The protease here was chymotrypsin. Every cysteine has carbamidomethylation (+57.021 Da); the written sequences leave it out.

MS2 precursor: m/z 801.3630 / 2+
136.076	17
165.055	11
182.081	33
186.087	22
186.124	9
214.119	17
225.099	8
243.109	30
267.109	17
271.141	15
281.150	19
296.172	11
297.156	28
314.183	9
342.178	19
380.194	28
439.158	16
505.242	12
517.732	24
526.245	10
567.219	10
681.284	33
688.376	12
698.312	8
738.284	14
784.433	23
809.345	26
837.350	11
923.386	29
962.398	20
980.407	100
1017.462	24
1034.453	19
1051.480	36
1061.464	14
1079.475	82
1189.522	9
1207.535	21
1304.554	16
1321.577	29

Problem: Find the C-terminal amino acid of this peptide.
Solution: Y, tyrosine.

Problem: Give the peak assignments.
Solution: 182.081 y1, 281.150 y2, 380.194 b3, 681.284 b6, 809.345 b7, 923.386 b8, 980.407 b9, 1079.475 b10, 1207.535 b11, 1321.577 b13, 962.398 b9-18, 1061.464 b10-18, 1189.522 b11-18, 1304.554 b13-17, 1051.480 a10, 186.087 QG internal, 214.119 GGV internal, 243.109 QN internal, 267.109 EH internal, 271.141 NGV internal, 342.178 GVQG internal, 439.158 HEGD internal, 136.076 imm(Y)

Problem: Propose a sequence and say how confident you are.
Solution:
  LEHEGDQNGVQGGVY (confidence 99%)